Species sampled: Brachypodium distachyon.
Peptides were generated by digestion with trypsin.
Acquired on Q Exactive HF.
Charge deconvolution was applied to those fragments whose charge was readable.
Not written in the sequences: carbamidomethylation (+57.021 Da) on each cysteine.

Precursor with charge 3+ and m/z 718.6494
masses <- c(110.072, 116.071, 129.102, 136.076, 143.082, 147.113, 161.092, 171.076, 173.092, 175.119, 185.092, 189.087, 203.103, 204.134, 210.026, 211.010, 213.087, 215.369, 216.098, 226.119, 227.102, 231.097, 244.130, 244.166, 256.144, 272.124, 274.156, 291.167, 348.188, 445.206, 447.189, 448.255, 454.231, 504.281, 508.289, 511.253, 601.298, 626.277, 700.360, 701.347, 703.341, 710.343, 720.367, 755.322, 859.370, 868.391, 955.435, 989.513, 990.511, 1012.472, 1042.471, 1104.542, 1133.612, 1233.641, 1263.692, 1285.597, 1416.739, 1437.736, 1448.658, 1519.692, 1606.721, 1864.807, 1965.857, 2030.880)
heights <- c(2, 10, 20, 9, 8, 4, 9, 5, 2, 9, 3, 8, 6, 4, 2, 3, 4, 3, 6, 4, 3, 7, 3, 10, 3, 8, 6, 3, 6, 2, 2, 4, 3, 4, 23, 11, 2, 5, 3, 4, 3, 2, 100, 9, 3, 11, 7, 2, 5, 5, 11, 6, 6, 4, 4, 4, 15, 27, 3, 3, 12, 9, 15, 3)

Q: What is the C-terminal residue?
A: K (lysine).

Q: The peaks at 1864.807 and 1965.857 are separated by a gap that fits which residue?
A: The gap equals 101.050 and corresponds to threonine (T), which has a residue mass of 101.048.

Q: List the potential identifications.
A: STTEESAYDKSSIEDYGSGK (very strong)

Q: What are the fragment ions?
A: y1-H2O 129.102 | imm. Y 136.076 | y1 147.113 | a2 161.092 | b2-H2O 171.076 | b2 189.087 | y2 204.134 | b3-H2O 272.124 | y3 291.167 | y4 348.188 | y5 511.253 | y6 626.277 | y7 755.322 | y9 955.435 | y10 1042.471 | y12 1285.597 | y13 1448.658 | y14 1519.692 | y15 1606.721 | y17 1864.807 | y18 1965.857

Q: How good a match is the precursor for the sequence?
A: The mass error is -0.9 ppm, as the calculated m/z is 718.6501.